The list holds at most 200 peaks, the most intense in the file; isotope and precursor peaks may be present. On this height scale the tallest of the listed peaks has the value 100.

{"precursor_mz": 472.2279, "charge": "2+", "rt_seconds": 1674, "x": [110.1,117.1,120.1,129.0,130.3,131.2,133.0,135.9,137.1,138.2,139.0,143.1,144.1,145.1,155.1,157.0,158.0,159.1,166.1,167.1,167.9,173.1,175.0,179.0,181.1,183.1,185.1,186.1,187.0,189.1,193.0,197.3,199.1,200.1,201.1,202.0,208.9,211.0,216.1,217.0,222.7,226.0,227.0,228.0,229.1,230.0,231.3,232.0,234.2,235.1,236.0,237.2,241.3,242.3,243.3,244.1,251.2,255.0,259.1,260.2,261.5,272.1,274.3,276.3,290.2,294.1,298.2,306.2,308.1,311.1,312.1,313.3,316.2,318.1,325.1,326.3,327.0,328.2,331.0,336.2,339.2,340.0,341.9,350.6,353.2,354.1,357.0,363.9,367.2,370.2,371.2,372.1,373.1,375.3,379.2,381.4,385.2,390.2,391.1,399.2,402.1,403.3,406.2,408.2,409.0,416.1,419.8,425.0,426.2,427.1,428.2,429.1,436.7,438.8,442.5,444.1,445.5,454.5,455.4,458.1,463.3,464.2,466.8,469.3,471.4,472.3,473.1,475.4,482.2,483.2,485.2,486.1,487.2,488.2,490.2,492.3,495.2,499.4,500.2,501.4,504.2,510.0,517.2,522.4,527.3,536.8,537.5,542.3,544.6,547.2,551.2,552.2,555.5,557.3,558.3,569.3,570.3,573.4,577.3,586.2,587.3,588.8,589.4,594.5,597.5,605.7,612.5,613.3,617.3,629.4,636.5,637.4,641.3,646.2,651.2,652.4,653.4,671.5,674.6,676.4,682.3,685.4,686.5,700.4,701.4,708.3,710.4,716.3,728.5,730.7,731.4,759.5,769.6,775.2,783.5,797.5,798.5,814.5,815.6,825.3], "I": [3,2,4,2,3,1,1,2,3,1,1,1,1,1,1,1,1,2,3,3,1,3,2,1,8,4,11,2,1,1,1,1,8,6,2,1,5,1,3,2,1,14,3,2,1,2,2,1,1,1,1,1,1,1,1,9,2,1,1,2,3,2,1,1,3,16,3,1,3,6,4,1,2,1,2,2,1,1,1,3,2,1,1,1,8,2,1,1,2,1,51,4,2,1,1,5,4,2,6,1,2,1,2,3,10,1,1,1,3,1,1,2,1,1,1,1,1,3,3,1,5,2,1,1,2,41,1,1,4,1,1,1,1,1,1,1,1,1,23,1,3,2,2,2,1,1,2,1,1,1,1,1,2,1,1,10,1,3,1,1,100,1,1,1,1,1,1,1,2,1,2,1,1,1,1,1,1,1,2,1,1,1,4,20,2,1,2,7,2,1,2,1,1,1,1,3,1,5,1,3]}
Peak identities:
mz,ion
185.1,y1
371.2,y2
500.2,y3
587.3,y4
294.1,y4++
700.4,y5
814.5,y6
244.1,b2
573.4,b5
167.1,y1-H2O
353.2,y2-H2O
482.2,y3-H2O
569.3,y4-H2O
797.5,y6-NH3
226.0,b2-H2O
426.2,b4-H2O
216.1,a2
159.1,immonium W
372.1,y2 13C
427.1,b4-H2O 13C
483.2,y3-H2O 13C
501.4,y3 13C
570.3,y4-H2O 13C
701.4,y5 13C
798.5,y6-NH3 13C
815.6,y6 13C
Proposed sequence: ENISEWR[Label:13C(6)15N(4)], confident
Molecular formula: C34[13C]6H60N8[15N]4O14 | Mass error: -2.3 ppm | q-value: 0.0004 | Protein: Ribose-phosphate pyrophosphokinase 1 (PRPS1, P60891) | Residues: 157-163 | Protein's organism: Homo sapiens | Observed mass: 942.441 Da

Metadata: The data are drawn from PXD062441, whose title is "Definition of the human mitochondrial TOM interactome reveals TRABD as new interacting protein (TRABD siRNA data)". Source species: Homo sapiens. Sample details: strain: HEK293 Flp-In T-REx; material: whole cell lysate; medium: SILAC DMEM high glucose with 10% dialyzed FBS; time: 72 h after siRNA transfection; silac mix: TRABD siRNA versus non-targeting siRNA. The digest was prepared with trypsin. Spectra were recorded on Orbitrap Ascend using HCD fragmentation. MS2 resolution: low (0.5 m/z tolerance).